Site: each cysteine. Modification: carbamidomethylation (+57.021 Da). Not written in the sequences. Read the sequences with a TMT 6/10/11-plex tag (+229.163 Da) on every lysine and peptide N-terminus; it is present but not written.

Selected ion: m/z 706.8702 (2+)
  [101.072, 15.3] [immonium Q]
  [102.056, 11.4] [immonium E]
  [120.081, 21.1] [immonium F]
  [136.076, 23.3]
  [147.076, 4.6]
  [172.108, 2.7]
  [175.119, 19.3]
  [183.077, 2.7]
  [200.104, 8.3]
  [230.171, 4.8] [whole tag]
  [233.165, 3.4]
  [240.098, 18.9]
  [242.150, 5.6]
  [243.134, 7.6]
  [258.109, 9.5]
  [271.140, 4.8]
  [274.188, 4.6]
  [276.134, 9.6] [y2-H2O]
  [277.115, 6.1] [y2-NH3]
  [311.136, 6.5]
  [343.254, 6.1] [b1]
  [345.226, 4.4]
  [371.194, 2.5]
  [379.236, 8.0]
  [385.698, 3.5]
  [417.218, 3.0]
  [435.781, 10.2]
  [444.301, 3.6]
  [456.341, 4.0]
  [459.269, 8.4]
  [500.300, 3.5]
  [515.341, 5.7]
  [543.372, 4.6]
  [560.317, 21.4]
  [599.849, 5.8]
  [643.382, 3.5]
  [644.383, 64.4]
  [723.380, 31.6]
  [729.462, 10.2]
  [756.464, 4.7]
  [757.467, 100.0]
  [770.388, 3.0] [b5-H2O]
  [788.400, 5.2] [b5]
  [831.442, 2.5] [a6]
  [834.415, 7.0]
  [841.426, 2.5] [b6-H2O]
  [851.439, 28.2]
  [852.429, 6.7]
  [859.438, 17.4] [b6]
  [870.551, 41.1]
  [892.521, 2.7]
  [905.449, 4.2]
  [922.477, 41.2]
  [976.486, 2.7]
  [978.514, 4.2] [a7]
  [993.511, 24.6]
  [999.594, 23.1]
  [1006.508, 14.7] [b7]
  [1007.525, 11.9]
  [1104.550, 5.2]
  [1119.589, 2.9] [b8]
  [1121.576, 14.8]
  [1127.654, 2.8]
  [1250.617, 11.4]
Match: LDENSAFLQF (confidence 80%)
Measured neutral mass: 1411.726 Da

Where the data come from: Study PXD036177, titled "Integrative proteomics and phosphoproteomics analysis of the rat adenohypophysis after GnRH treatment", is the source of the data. The origin of the sample is Rattus norvegicus. Sample conditions: material: adenohypophysis; multiplexed conditions: negative control and GnRH (gonadorelin) treated. The digest was prepared with trypsin. Mass spectrometer: Q Exactive HF. Fragmentation method: HCD.